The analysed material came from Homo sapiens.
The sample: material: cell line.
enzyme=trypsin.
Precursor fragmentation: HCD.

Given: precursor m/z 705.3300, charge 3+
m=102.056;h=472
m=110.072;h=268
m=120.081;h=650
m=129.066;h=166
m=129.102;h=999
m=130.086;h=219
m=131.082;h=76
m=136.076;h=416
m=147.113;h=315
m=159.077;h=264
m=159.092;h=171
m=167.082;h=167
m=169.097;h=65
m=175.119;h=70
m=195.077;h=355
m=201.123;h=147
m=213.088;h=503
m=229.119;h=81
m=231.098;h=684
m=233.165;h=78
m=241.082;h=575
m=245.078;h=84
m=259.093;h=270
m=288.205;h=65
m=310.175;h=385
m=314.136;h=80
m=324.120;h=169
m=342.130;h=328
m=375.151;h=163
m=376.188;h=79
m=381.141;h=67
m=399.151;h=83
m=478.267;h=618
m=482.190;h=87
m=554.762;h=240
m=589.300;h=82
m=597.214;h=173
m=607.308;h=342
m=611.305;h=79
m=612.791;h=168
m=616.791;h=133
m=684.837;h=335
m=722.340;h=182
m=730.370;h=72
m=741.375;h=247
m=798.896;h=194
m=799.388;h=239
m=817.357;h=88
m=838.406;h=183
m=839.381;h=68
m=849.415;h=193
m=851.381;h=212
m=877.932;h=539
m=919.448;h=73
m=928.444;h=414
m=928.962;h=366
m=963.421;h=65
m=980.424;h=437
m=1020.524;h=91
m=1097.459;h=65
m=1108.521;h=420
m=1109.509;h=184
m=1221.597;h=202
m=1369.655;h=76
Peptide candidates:
#1 EETGTDLFLKEEDEPAYK [99%]
Calculated mass: 2112.9739 Da
Precursor error: -2.7 ppm
Intensity explained: 73%
Backbone bonds with an ion: 15 of 17
Protein match: Myb-related protein A (MYBL1, P10243)
Position in protein: 593-610
Protein's organism: Homo sapiens
Neutral mass: 2112.968 Da
Assigned peaks: 147.113 is y1; 310.175 is y2; 478.267 is y4; 607.308 is y5; 722.340 is y6; 851.381 is y7; 980.424 is y8; 1108.521 is y9; 554.762 is y9++; 1221.597 is y10; 611.305 is y10++; 684.837 is y11++; 741.375 is y12++; 798.896 is y13++; 849.415 is y14++; 877.932 is y15++; 928.444 is y16++; 259.093 is b2; 129.102 is y1-H2O; 130.086 is y1-NH3; 589.300 is y5-H2O; 919.448 is y16-H2O++; 241.082 is b2-H2O; 342.130 is b3-H2O; 399.151 is b4-H2O; 102.056 is a1; 231.098 is a2; 131.082 is int(TG-CO); 159.077 is int(TG); 169.097 is int(PA); 201.123 is int(DL-CO); 229.119 is int(DL); 245.078 is int(ED); 375.151 is int(TGTD); 376.188 is int(DLF); 120.081 is immonium F; 136.076 is immonium Y